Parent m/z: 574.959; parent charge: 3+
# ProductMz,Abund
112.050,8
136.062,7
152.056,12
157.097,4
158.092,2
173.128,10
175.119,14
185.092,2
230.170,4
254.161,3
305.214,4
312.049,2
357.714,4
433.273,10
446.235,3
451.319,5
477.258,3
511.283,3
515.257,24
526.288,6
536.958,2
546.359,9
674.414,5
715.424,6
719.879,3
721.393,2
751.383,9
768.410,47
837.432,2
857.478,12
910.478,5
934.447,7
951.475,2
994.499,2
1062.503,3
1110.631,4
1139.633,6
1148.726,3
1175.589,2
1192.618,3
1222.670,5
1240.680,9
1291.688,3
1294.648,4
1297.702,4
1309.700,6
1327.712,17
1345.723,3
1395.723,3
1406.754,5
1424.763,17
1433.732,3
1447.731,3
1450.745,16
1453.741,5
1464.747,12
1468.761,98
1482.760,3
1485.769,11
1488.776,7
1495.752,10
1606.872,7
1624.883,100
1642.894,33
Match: [TMTpro]-QLQNS[Phospho]PRPGGER [firm]
PTMs: a TMTpro tag on the N-terminus and phosphorylation on S5
Chemical formula: C62[13C]7H117N22[15N]2O25P
Calculated monoisotopic mass: 1721.8535 Da
Share of listed intensity explained: 23%
Species: Mus musculus
Stretches of unproven order: N4-S5, P6-R7, P8-E11
Fragment matches: 175.12 = y_1, 515.26 = y_5, 768.41 = y_7, 433.27 = b_1, 546.36 = b_2, 674.41 = b_3, 158.09 = y_1-NH3, 751.38 = y_7-NH3, 837.43 = y_8-H3PO4, 951.48 = y_9-H3PO4, 1192.62 = y_11-H3PO4, 857.48 = b_5-H3PO4, 1110.63 = b_7-H3PO4, 305.21 = cleaved tag

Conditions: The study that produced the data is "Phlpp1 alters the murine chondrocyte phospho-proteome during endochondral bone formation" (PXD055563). In terms of species, the sample is from Mus musculus. Recorded for this sample: material: chondrocytes; extract: phosphopeptide enriched (Fe-NTA); fraction: 02. The digesting enzyme was trypsin. Run on Orbitrap Fusion Lumos.